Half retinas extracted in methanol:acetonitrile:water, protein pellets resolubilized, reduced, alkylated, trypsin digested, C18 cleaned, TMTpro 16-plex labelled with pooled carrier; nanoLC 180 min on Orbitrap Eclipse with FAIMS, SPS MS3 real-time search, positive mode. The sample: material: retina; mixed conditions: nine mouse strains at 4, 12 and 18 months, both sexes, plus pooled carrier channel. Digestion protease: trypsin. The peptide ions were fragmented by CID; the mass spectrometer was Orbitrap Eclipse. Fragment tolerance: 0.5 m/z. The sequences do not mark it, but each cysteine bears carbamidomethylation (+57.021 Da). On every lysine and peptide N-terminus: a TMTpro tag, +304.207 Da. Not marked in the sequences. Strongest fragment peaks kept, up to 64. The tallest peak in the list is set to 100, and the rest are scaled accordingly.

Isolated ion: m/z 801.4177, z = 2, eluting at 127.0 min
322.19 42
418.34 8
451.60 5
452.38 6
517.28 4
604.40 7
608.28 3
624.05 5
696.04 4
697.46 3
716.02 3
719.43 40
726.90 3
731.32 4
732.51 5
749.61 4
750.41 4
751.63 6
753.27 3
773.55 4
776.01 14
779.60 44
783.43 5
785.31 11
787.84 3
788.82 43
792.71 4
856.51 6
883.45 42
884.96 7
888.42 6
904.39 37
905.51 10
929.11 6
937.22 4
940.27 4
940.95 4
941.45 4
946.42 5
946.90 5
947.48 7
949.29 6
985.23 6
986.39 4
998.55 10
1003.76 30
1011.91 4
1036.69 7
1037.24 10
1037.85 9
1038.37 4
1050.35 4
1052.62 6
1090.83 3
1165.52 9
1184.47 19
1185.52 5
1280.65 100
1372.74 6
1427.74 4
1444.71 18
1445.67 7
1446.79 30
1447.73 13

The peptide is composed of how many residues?
10 residues long.

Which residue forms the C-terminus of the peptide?
That is arginine (R).

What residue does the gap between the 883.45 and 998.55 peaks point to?
The two peaks differ by 115.10; this matches aspartate (D), residue mass 115.03.

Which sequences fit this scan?
IGEDWFLDFR
Confidence: firm, 99%

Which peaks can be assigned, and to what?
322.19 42 y2
418.34 8 b1
451.60 5 ?
452.38 6 ?
517.28 4 ?
604.40 7 b3
608.28 3 ?
624.05 5 ?
696.04 4 ?
697.46 3 y5
716.02 3 ?
719.43 40 b4
726.90 3 ?
731.32 4 ?
732.51 5 ?
749.61 4 ?
750.41 4 ?
751.63 6 ?
753.27 3 ?
773.55 4 ?
776.01 14 ?
779.60 44 ?
783.43 5 ?
785.31 11 ?
787.84 3 ?
788.82 43 ?
792.71 4 ?
856.51 6 ?
883.45 42 y6
884.96 7 ?
888.42 6 ?
904.39 37 ?
905.51 10 b5
929.11 6 ?
937.22 4 ?
940.27 4 ?
940.95 4 ?
941.45 4 ?
946.42 5 ?
946.90 5 ?
947.48 7 ?
949.29 6 ?
985.23 6 ?
986.39 4 ?
998.55 10 y7
1003.76 30 ?
1011.91 4 ?
1036.69 7 ?
1037.24 10 ?
1037.85 9 ?
1038.37 4 ?
1050.35 4 ?
1052.62 6 b6
1090.83 3 ?
1165.52 9 b7
1184.47 19 y9
1185.52 5 y9 isotope
1280.65 100 b8
1372.74 6 ?
1427.74 4 b9
1444.71 18 ?
1445.67 7 ?
1446.79 30 ?
1447.73 13 ?

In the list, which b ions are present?
b1, b3, b4, b5, b6, b7, b8 and b9.

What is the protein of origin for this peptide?
Rhodopsin kinase GRK1 (Grk1, Q9WVL4), residues 185 to 194.

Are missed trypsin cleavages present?
None.